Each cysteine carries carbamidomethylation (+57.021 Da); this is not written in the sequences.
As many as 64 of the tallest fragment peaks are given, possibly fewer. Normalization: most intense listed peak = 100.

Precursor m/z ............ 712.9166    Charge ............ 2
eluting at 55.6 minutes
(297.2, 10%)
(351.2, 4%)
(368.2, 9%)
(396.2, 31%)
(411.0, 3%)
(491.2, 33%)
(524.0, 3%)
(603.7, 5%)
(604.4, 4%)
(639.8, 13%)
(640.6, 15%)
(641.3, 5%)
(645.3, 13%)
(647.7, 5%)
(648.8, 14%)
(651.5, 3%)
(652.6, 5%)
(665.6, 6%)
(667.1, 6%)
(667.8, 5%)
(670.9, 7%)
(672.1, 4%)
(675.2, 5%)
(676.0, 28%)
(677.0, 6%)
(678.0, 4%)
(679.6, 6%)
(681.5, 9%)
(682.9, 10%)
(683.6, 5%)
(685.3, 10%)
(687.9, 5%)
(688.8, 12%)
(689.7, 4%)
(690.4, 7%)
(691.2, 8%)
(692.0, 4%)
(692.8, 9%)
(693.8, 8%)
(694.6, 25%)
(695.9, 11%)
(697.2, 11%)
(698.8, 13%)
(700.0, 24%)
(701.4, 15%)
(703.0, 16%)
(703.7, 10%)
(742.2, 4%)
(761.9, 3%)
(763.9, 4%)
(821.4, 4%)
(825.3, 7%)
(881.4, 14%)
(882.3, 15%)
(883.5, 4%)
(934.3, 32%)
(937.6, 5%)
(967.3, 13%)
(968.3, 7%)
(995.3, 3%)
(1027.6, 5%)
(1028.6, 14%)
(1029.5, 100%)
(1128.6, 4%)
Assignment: AGPAVPQEAIPLQK[Label:13C(6)] (confidence 99%)
Monoisotopic mass: 1423.8130 Da; Precursor mass error: +3.9 ppm; Share of listed intensity explained: 36%; Backbone bonds with an ion: 6 of 13; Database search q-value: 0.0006; Measured neutral mass: 1423.819 Da
Matched peaks: 1029.5: y9 | 491.2: y4 | 934.3: b10 | 396.2: b5 | 648.8: y12++ | 297.2: b4 | 703.7: precursor-H2O++ | 368.2: a5 | 675.2: y6 | 821.4: b9 | 604.4: y5 | 1128.6: y10

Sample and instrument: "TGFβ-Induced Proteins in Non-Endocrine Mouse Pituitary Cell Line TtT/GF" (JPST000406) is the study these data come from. The specimen is from Mus musculus. Digest: trypsin. Acquired on LTQ Orbitrap. Fragments were measured at unit resolution, so match them within 0.5 m/z.